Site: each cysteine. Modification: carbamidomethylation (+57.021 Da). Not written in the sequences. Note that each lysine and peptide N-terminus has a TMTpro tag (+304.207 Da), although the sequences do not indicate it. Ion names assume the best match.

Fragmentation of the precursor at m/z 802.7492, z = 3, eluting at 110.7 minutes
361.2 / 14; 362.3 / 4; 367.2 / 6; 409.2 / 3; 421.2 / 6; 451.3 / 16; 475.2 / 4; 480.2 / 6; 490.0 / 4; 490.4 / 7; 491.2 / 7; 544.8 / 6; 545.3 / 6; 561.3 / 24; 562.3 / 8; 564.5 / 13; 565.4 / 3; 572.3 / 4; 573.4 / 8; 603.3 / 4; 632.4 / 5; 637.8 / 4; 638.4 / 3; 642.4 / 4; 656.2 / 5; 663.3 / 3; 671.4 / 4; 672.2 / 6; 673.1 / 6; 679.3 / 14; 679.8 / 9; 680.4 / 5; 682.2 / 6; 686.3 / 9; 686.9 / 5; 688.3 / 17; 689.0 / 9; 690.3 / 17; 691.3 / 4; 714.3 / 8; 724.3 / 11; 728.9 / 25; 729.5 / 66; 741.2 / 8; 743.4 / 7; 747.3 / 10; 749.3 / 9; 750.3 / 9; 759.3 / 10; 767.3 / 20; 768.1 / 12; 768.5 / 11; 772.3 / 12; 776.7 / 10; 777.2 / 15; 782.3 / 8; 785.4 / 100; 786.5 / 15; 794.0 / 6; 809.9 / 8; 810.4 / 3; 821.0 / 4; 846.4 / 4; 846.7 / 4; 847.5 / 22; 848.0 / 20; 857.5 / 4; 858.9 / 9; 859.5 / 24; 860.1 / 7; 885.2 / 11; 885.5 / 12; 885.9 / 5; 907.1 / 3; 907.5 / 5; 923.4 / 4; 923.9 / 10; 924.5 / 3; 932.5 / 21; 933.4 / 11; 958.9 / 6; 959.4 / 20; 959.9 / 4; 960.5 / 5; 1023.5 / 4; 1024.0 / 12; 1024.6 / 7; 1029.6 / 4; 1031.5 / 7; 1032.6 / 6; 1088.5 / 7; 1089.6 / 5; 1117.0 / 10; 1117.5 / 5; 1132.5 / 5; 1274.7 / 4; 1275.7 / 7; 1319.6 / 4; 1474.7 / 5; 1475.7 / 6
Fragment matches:
361.2 → y2+ +WR
490.4 → y3+ +E
561.3 → y4+ +A
690.3 → y5+ +E
932.5 → y7+ +EI
1031.5 → y8+ +V
1132.5 → y9+ +T
724.3 → y12++ +EGE
632.4 → b3+ +DLV
846.4 → b5+ +DV
1274.7 → b9+
637.8 → b9++
688.3 → b10++ +T
858.9 → b13++ +VEI
923.9 → b14++ +E
1024.0 → b16++ +AE
1117.0 → b17++ +W
785.4 → y6-H2O+
679.3 → b10-H2O++
728.9 → b11-H2O++
959.4 → b15++ or b6+
362.3 → y2+ isotope
562.3 → y4+ isotope
691.3 → y5+ isotope
786.5 → y6-H2O+ isotope
933.4 → y7+ isotope
Suggested sequence: DLVDVLEGETVEIEAEWR, probability 0.99
PTMs: only the fixed ones | Molecular formula: C100[13C]7H169N23[15N]2O37 | Precursor mass error: -1.2 ppm | Observed mass: 2405.226 Da

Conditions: The sample under study is from Streptomyces formicae. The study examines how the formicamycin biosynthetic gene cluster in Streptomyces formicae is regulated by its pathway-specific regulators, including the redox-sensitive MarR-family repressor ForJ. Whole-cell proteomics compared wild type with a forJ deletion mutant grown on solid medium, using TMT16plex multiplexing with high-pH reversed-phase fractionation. The protein sample was treated with trypsin for digestion. Fragmentation by CID; spectra measured on Orbitrap Eclipse. Fragment m/z values are accurate only to about 0.5.